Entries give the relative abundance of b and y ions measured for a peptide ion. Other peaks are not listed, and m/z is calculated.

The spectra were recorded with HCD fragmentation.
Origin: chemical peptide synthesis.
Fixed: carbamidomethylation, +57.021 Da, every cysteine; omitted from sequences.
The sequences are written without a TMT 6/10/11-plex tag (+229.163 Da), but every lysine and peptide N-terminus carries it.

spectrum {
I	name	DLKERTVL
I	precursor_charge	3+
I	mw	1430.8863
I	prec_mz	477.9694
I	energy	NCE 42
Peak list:
408.273 <10000> (b3++)
345.197 <7202> (b1+)
472.794 <7002> (b4++)
488.319 <3601> (y4+)
544.355 <3401> (y7++)
487.813 <2600> (y6++)
132.102 <1899> (y1+)
458.281 <1801> (b2+)
231.170 <1300> (y2+)
617.362 <700> (y5+)
601.369 <400> (b6++)
}

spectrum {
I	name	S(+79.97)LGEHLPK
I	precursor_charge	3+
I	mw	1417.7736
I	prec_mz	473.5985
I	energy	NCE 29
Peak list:
473.328 <10000> (y2+)
417.191 <6499> (b5++)
696.317 <900> (b4+)
237.168 <800> (y2++)
376.276 <800> (y1+)
473.733 <700> (b6++)
586.413 <500> (y3+)
833.376 <400> (b5+)
293.710 <200> (y3++)
397.169 <200> (b1+)
362.239 <100> (y4++)
567.274 <100> (b3+)
}

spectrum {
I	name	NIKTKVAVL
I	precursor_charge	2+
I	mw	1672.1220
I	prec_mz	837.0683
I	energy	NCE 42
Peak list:
636.934 <10000> (b5++)
721.987 <9600> (b7++)
344.213 <8999> (b1+)
686.468 <8101> (b6++)
814.555 <4900> (b3+)
457.297 <3601> (b2+)
915.603 <2700> (b4+)
1216.839 <2400> (y7+)
758.534 <2300> (y5+)
771.521 <1700> (b8++)
859.581 <1500> (y6+)
231.170 <1300> (y2+)
458.305 <1300> (b4++)
608.923 <600> (y7++)
665.465 <500> (y8++)
430.294 <400> (y6++)
}

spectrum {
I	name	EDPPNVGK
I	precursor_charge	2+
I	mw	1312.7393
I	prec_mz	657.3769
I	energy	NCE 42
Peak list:
474.240 <10000> (b2+)
840.514 <4900> (y6+)
359.213 <2100> (b1+)
433.297 <2000> (y2+)
743.461 <2000> (y5+)
376.276 <1000> (y1+)
532.366 <800> (y3+)
646.409 <700> (y4+)
420.761 <600> (y6++)
782.388 <400> (b5+)
571.292 <300> (b3+)
372.234 <200> (y5++)
}

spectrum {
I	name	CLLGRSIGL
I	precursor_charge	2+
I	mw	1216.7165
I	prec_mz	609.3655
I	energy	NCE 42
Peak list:
390.201 <10000> (b1+)
503.285 <9102> (b2+)
616.369 <8398> (b3+)
415.249 <5698> (b5++)
189.123 <3601> (y2+)
673.390 <3601> (b4+)
715.446 <3101> (y7+)
602.362 <3000> (y6+)
828.530 <2800> (y8+)
132.102 <2400> (y1+)
458.765 <1899> (b6++)
543.818 <1600> (b8++)
515.307 <800> (b7++)
545.341 <600> (y5+)
302.207 <400> (y3+)
}